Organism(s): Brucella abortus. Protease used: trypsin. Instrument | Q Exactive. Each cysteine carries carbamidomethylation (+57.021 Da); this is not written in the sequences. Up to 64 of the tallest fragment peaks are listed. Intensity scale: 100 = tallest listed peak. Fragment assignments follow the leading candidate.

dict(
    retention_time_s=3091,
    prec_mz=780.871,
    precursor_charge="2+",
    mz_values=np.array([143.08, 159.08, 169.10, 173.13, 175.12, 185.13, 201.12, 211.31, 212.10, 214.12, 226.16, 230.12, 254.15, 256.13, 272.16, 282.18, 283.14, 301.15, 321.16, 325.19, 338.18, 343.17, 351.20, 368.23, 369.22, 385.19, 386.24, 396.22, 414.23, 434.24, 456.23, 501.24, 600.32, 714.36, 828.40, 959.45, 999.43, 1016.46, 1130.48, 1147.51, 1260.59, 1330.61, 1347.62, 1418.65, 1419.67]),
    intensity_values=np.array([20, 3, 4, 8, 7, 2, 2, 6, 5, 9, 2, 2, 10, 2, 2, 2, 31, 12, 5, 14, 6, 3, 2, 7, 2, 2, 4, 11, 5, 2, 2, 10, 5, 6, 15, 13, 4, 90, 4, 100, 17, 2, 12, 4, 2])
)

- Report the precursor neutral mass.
  Neutral mass = 2 × (m/z − 1.00728) = 1559.727 Da.

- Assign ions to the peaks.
  175.12: y1 +R, 338.18: y2 +Y, 501.24: y3 +Y, 600.32: y4 +V, 714.36: y5 +N, 828.40: y6 +N, 959.45: y7 +M, 1016.46: y8 +G, 1147.51: y9 +M, 1260.59: y10 +I, 1347.62: y11 +S, 1418.65: y12 +A, 143.08: b2 +AA, 214.12: b3 +A, 301.15: b4 +S, 414.23: b5 +I, 321.16: y2-NH3, 999.43: y8-NH3, 1130.48: y9-NH3, 283.14: b4-H2O, 396.22: b5-H2O, 386.24: a5, 173.13: internal SI-CO, 201.12: internal SI, 212.10: internal AAS-H2O, 230.12: internal AAS, 254.15: internal ASI-H2O, 272.16: internal ASI

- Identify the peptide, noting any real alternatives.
  AAASIMGMNNVYYR
Match confidence: 99%

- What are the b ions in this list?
  b2, b3, b4 and b5.

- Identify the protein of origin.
  Alkyl hydroperoxide reductase AhpD (ahpD, Q578J2), residues 73 to 86.